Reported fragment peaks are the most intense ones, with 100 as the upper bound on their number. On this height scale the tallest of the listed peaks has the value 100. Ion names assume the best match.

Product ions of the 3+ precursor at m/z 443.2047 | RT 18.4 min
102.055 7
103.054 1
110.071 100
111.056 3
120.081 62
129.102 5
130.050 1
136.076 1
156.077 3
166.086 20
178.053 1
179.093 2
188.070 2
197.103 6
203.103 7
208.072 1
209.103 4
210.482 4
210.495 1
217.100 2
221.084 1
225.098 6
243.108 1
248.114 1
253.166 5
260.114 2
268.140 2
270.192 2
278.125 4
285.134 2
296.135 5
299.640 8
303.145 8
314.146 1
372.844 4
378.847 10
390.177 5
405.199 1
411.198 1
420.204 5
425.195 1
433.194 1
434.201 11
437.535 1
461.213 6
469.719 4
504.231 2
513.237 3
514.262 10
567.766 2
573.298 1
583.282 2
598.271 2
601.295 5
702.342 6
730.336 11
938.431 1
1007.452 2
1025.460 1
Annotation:
166.086: y1 +F
303.145: y2 +H
390.177: y3 +S
461.213: y4 +A
598.271: y5 +H
299.640: y5++
270.192: b2 +IR
514.262: b4 +ED
601.295: b5 +S
730.336: b6 +E
434.201: b7++ +H
938.431: b8 +A
469.719: b8++
1025.460: b9 +S
513.237: b9++
285.134: y2-H2O
253.166: b2-NH3
583.282: b5-H2O
425.195: b7-H2O++
1007.452: b9-H2O
504.231: b9-H2O++
573.298: a5
702.342: a6
197.103: internal SH-CO
209.103: internal HA
225.098: internal SH
278.125: internal HAS-H2O
296.135: internal HAS
433.194: internal HASH
102.055: E immonium
110.071: H immonium
120.081: F immonium
Best match: IREDSEHASHF (prob. 0.99)
Formula: C56H82N18O20; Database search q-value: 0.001; Order not fixed by the main ion series: I1-R2, E3-D4

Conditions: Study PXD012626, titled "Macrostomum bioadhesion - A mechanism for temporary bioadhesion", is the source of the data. The sample was taken from Macrostomum lignano. Conditions of this sample: strain: DV1; material: adhesive footprints. Proteins were digested with chymotrypsin. Fragmentation was carried out by HCD, with Q Exactive as the instrument.